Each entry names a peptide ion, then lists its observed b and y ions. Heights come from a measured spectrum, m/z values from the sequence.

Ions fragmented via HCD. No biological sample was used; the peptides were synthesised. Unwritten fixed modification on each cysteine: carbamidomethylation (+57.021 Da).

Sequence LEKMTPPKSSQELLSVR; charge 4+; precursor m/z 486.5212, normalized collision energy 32
175.119 210 y_1
237.655 40 y_4²⁺
243.134 100 b_2
274.187 60 y_2
302.162 10 b_5²⁺
350.689 20 b_6²⁺
361.219 679 y_3
371.229 40 b_3
474.303 999 y_4
481.272 10 y_13³⁺
502.269 100 b_4
528.289 30 b_14³⁺
550.294 20 b_10²⁺
587.388 210 y_5
603.317 220 b_5
614.324 90 b_11²⁺
622.354 30 y_11²⁺
670.880 50 y_12²⁺
678.845 120 b_12²⁺
700.370 20 b_6
716.430 60 y_6
721.404 20 y_13²⁺
735.387 20 b_13²⁺
797.423 10 b_7

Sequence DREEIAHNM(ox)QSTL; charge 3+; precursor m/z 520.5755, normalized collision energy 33
132.102 839 y_1
233.150 350 y_2
265.614 20 b_4²⁺
272.135 30 b_2
401.178 50 b_3
426.204 200 b_7²⁺
483.225 759 b_8²⁺
530.221 250 b_4
556.743 969 b_9²⁺
580.274 70 y_10²⁺
620.772 999 b_10²⁺
643.305 190 b_5
664.288 310 b_11²⁺
714.342 280 b_6
714.812 60 b_12²⁺
851.401 200 b_7
965.444 50 b_8
1112.479 20 b_9

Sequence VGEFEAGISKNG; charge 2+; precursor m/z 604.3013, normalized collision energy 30
157.097 799 b_2
190.082 190 y_2
286.140 719 b_3
318.177 250 y_3
405.209 819 y_4
433.208 180 b_4
461.735 90 y_9²⁺
518.293 110 y_5
562.251 130 b_5
575.315 889 y_6
633.288 90 b_6
646.352 999 y_7
690.309 60 b_7
775.394 869 y_8
803.393 140 b_8
922.463 579 y_9
1018.520 70 b_10
1051.505 140 y_10
1108.527 460 y_11

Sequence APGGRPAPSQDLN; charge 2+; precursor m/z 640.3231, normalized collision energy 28
133.061 140 y_1
169.097 40 b_2
246.145 110 y_2
361.172 30 y_3
439.241 80 b_5
460.241 40 b_10²⁺
489.230 10 y_4
517.754 999 b_11²⁺
536.294 20 b_6
574.296 440 b_12²⁺
604.805 170 y_12²⁺
607.331 170 b_7
673.315 80 y_6
791.416 30 b_9
841.405 30 y_8
919.474 70 b_10
1034.501 170 b_11
1111.549 40 y_11
1147.585 50 b_12

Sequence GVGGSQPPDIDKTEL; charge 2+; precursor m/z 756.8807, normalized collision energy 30
132.102 20 y_1
157.097 60 b_2
214.119 30 b_3
271.140 50 b_4
358.172 60 b_5
362.192 20 y_3
465.743 20 y_8²⁺
486.231 100 b_6
490.287 50 y_4
514.269 240 y_9²⁺
583.283 20 b_7
605.314 70 y_5
691.333 20 b_14²⁺
718.398 30 y_6
833.425 20 y_7
908.447 20 b_10
930.478 130 y_8
1027.531 999 y_9
1252.617 10 b_13
1356.664 30 y_13

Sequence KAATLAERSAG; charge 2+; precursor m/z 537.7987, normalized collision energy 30
147.076 90 y_2
200.139 346 b_2
271.176 154 b_3
372.224 64 b_4
390.210 64 y_4
421.248 64 b_8²⁺
464.764 77 b_9²⁺
485.308 77 b_5
500.283 77 b_10²⁺
519.252 128 y_5
556.345 38 b_6
590.289 410 y_6
703.373 333 y_7
804.421 436 y_8
875.458 999 y_9
946.495 743 y_10

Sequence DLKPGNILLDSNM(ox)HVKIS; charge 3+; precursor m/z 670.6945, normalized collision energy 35
106.050 150 y_1
110.071 450 imm(H)
219.134 433 y_2
229.118 400 b_2
292.182 100 y_5²⁺
313.169 133 b_6²⁺
347.229 916 y_3
357.213 150 b_3
365.699 50 y_6²⁺
369.711 216 b_7²⁺
422.721 33 y_7²⁺
426.253 83 b_8²⁺
446.297 183 y_4
454.266 50 b_4
466.237 166 y_8²⁺
523.750 67 y_9²⁺
580.292 100 y_10²⁺
583.356 233 y_5
625.330 899 b_6
636.834 67 y_11²⁺
730.392 67 y_6
738.414 999 b_7
778.909 33 y_14²⁺
782.893 100 b_14²⁺
827.435 400 y_15²⁺
832.427 50 b_15²⁺
844.435 50 y_7
851.499 316 b_8
891.483 50 y_16²⁺
896.475 50 b_16²⁺
931.467 166 y_8
964.583 33 b_9
1046.494 266 y_9
1079.609 50 b_10
1159.578 133 y_10